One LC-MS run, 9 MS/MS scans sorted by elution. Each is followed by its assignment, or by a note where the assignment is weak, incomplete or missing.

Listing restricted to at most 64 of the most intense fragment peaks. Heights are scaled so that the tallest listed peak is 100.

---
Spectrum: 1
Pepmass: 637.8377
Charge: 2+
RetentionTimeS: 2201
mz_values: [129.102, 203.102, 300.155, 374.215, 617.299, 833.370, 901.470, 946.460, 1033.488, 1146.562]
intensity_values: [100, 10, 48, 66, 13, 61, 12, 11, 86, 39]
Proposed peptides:
1) KLSISEQN[Deamidated]AQR - very likely
Chemical formula: C52H91N17O20 | Monoisotopic mass: 1273.6626 Da | Error: -1.4 ppm
Peak labels:
m/z 374.22: y3
m/z 617.30: y5
m/z 833.37: y7
m/z 901.47: b8
m/z 946.46: y8
m/z 1033.49: y9
m/z 1146.56: y10

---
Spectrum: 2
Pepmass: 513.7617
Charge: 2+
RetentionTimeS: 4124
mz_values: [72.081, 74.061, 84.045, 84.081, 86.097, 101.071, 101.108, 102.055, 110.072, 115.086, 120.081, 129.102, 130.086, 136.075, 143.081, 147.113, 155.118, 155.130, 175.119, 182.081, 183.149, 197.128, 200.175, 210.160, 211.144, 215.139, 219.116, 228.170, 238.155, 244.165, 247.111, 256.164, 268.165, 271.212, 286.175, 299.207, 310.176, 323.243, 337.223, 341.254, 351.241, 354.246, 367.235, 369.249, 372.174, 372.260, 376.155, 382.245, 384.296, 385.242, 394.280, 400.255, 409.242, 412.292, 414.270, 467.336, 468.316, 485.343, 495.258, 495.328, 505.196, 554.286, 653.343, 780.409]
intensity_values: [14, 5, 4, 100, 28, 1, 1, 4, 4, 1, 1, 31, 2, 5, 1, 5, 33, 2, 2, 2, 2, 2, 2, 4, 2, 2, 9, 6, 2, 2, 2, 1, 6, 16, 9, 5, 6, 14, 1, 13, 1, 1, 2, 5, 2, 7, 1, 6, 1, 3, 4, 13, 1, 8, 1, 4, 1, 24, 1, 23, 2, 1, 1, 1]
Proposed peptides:
1) M[Oxidation]VEEIVKY - likely
Peak labels:
m/z 72.08: immonium V
m/z 84.05: immonium E-H2O
m/z 84.08: immonium K-NH3
m/z 86.10: immonium L/I
m/z 101.11: immonium K
m/z 102.06: immonium E
m/z 136.08: immonium Y
m/z 182.08: y1
m/z 219.12: a2
m/z 247.11: b2
m/z 310.18: y2
m/z 376.16: b3
m/z 409.24: y3
m/z 505.20: b4
m/z 780.41: y6

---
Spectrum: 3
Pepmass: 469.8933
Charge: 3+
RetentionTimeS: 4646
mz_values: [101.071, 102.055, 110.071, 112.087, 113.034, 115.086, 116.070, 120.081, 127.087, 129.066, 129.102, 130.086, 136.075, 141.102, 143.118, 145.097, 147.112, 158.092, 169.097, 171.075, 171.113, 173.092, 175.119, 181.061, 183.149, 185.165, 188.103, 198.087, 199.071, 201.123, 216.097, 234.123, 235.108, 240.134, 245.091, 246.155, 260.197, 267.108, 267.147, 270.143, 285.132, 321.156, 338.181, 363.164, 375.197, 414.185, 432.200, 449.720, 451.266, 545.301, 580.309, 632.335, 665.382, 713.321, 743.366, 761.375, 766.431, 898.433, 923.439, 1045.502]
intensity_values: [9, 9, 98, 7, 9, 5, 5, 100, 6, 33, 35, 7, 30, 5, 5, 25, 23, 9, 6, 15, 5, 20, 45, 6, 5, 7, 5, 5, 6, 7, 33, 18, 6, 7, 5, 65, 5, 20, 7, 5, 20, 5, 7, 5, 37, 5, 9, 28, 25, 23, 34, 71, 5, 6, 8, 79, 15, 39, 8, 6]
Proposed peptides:
1) TNFFHESGLEAR - near certain
Chemical formula: C62H90N18O20 | Monoisotopic mass: 1406.6579 Da | Error: +0.1 ppm
Peak labels:
m/z 102.06: immonium E
m/z 110.07: immonium H
m/z 112.09: immonium R-NH3
m/z 120.08: immonium F
m/z 143.12: internal-GL-CO
m/z 158.09: y1-NH3
m/z 171.11: internal-GL
m/z 175.12: y1
m/z 188.10: y3++
m/z 198.09: b2-H2O
m/z 199.07: b2-NH3
m/z 216.10: b2
m/z 246.16: y2
m/z 267.11: internal-HE
m/z 285.13: internal-FH
m/z 363.16: b3
m/z 375.20: y3
m/z 432.20: internal-FFH
m/z 449.72: y8++
m/z 545.30: y5
m/z 632.34: y6
m/z 743.37: y7-H2O
m/z 761.38: y7
m/z 898.43: y8
m/z 1045.50: y9

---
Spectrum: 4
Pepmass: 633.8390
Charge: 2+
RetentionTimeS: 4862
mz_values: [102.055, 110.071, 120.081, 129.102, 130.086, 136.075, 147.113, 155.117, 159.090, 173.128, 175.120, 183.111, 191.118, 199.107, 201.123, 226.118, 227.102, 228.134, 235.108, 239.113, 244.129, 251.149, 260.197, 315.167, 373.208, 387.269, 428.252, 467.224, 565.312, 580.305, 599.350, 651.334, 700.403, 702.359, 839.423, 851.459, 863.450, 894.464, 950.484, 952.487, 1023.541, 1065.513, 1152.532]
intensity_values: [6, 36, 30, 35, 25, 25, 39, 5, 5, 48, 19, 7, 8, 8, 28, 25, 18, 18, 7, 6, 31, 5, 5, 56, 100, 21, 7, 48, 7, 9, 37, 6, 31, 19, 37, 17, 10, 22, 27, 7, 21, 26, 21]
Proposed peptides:
1) [Carbamyl]-TVAIHTLDPEK - very likely
Chemical formula: C55H91N15O19 | Monoisotopic mass: 1265.6616 Da | Error: +1.5 ppm
Peak labels:
m/z 102.06: immonium E
m/z 110.07: immonium H
m/z 129.10: y1-H2O
m/z 130.09: y1-NH3
m/z 147.11: y1
m/z 199.11: internal-PE-CO
m/z 226.12: b2-H2O
m/z 227.10: internal-PE
m/z 239.11: internal-HT
m/z 244.13: b2
m/z 251.15: internal-IH
m/z 315.17: b3
m/z 373.21: y3
m/z 428.25: b4
m/z 467.22: internal-HTLD
m/z 565.31: b5
m/z 702.36: y6
m/z 839.42: y7
m/z 894.46: b8
m/z 1023.54: y9

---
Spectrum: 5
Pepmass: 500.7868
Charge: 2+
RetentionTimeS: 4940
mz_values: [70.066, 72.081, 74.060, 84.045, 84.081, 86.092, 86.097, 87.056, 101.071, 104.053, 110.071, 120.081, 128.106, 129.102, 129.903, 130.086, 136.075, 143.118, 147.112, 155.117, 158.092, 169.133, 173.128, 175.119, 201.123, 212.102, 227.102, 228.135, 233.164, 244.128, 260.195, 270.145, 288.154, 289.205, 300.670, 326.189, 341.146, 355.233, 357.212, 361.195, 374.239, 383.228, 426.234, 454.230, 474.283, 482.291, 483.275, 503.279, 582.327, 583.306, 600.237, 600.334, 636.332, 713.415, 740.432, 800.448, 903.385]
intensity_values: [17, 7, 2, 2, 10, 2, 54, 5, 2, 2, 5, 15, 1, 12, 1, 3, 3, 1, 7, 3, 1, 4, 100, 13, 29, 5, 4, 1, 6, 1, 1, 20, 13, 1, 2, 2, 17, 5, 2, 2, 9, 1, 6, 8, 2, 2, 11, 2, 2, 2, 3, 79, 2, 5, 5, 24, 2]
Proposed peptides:
1) SLSIPENLK - near certain
Chemical formula: C44H77N11O15 | Monoisotopic mass: 999.5601 Da | Error: -1.0 ppm
Peak labels:
m/z 70.07: immonium P
m/z 84.05: immonium E-H2O
m/z 84.08: immonium K-NH3
m/z 86.10: immonium L/I
m/z 87.06: immonium N
m/z 129.10: y1-H2O
m/z 130.09: y1-NH3
m/z 147.11: y1
m/z 173.13: a2
m/z 201.12: b2
m/z 227.10: internal-PE
m/z 228.14: internal-NL
m/z 260.20: y2
m/z 270.15: b3-H2O
m/z 288.15: b3
m/z 300.67: y5++
m/z 341.15: internal-PEN
m/z 357.21: y6++
m/z 374.24: y3
m/z 383.23: b4-H2O
m/z 454.23: internal-IPEN
m/z 503.28: y4
m/z 582.33: y5-H2O
m/z 583.31: y5-NH3
m/z 600.33: y5
m/z 713.42: y6
m/z 800.45: y7

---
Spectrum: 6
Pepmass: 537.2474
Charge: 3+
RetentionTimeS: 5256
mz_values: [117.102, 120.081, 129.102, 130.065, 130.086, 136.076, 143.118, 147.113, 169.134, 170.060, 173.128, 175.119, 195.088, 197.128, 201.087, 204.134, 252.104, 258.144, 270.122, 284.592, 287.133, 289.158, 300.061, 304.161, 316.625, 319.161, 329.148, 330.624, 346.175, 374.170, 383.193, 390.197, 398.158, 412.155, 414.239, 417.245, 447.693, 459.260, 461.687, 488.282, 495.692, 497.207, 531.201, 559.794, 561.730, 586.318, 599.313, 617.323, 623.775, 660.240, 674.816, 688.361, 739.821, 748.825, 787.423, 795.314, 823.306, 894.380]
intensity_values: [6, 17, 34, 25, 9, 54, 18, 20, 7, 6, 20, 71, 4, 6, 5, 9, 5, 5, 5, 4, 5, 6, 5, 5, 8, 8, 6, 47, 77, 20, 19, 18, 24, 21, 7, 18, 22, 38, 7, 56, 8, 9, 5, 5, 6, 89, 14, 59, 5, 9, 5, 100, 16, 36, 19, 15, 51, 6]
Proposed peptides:
1) IGGHGAEYVAEALER with a calcium ion in place of two protons (+37.947 Da) (unlocalised) - very likely
Peak labels:
m/z 136.08: immonium Y
m/z 143.12: a2
m/z 175.12: y1
m/z 195.09: internal-GH
m/z 201.09: internal-AE
m/z 287.13: y2-NH3
m/z 304.16: y2
m/z 330.62: b7++
m/z 412.16: b8++
m/z 417.25: y3
m/z 461.69: b9++
m/z 488.28: y4
m/z 497.21: b10++
m/z 561.73: b11++
m/z 599.31: y5-H2O
m/z 617.32: y5
m/z 660.24: b7
m/z 688.36: y6
m/z 739.82: y14-H2O++
m/z 748.83: y14++
m/z 787.42: y7
m/z 823.31: b8

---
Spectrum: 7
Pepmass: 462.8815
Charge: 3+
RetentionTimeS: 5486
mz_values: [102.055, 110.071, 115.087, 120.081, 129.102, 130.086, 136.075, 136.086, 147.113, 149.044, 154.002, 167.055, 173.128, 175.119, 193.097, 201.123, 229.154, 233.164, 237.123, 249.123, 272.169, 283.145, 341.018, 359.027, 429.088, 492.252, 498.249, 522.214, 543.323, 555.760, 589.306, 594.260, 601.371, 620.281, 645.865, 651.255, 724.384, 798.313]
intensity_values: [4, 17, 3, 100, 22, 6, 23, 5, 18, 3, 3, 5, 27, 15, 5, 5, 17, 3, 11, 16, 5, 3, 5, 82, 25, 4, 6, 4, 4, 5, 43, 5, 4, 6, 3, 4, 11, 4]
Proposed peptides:
1) FEDGVLDPGYPR, carrying a sodium ion in place of a proton (+21.982 Da) at an undetermined site - very likely
Peak labels:
m/z 102.06: immonium E
m/z 120.08: immonium F
m/z 136.08: immonium Y
m/z 175.12: y1
m/z 249.12: a2
m/z 272.17: y2
m/z 492.25: y4
m/z 498.25: y9++
m/z 555.76: y10++
m/z 589.31: y5
m/z 620.28: y11++
m/z 798.31: b7

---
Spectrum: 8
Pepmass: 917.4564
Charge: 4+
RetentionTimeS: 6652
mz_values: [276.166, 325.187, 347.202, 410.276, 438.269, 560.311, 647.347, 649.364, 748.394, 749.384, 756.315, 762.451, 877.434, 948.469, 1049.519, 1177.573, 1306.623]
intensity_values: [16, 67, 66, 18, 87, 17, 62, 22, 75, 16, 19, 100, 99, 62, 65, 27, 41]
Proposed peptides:
1) IPNIPNIPNSSGNAQSPTVSGNSIEQTAETSNVATR as its M+1 isotope - very likely
Chemical formula: C151H249N47O59 | Monoisotopic mass: 3664.7929 Da | From protein: Early transcribed membrane protein (PBANKA_0201600, A0A509AE46)
Peak labels:
m/z 276.17: y2
m/z 325.19: b3
m/z 347.20: y3
m/z 410.28: a4
m/z 438.27: b4
m/z 560.31: y5
m/z 647.35: y6
m/z 649.36: b6
m/z 748.39: y7
m/z 762.45: b7
m/z 877.43: y8
m/z 948.47: y9
m/z 1049.52: y10
m/z 1177.57: y11
m/z 1306.62: y12

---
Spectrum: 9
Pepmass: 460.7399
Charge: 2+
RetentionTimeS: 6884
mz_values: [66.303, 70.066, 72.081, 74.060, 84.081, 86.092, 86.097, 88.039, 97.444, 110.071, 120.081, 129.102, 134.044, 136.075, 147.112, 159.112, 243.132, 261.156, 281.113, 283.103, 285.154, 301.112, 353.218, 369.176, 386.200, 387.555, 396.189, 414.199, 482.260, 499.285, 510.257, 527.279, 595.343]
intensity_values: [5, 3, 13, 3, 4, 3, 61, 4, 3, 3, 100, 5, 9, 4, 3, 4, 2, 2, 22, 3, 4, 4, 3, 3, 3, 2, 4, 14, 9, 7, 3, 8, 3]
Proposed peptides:
1) IEGNLIFD - near certain
Chemical formula: C42H65N9O14 | Monoisotopic mass: 919.4651 Da | Error: +0.2 ppm
Peak labels:
m/z 86.10: immonium L/I
m/z 88.04: immonium D
m/z 120.08: immonium F
m/z 134.04: y1
m/z 243.13: b2
m/z 281.11: y2
m/z 283.10: internal-EGN-H2O
m/z 285.15: internal-GNL
m/z 301.11: internal-EGN
m/z 386.20: a4
m/z 396.19: b4-H2O
m/z 414.20: b4
m/z 499.29: a5
m/z 510.26: b5-NH3
m/z 527.28: b5

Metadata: Digested with trypsin. The peptides were measured on Q Exactive Plus.